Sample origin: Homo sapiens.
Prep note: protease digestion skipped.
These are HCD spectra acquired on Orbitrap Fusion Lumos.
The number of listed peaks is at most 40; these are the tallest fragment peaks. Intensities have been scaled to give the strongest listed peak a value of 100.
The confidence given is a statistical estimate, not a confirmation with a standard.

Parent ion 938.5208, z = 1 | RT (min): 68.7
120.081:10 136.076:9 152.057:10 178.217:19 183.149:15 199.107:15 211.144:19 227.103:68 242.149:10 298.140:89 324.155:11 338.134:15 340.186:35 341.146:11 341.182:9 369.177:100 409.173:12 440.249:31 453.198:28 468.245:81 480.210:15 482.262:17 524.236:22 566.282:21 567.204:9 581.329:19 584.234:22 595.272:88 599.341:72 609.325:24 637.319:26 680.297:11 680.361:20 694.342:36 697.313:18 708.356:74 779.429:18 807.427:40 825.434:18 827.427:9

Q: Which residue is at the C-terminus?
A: L/I, that is, leucine or isoleucine.

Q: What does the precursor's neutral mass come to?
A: Subtract 1.00728 from the m/z and multiply the result by 1: 937.514 Da.

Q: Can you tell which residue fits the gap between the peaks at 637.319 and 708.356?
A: The residue matching the gap of 71.037 is alanine (A), residue mass 71.037.

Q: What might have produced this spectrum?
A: {"IPEPEAAVL": "99%"}

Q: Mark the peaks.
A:
a2+: 183.149
b2+: 211.144
int AAV: 242.149
int PEA: 298.140
int PEP: 324.155
b3+: 340.186
int PEAA: 369.177
int PEPE: 453.198
int PEAAV: 468.245
int PEPEA: 524.236
b5+: 566.282
y6-H2O+: 581.329
int PEPEAA: 595.272
y6+: 599.341
a6+: 609.325
b6+: 637.319
a7+: 680.361
b7+: 708.356
a8+: 779.429
b8+: 807.427
y8+: 825.434

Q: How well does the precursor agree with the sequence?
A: Expected m/z 938.5193; deviation +1.6 ppm.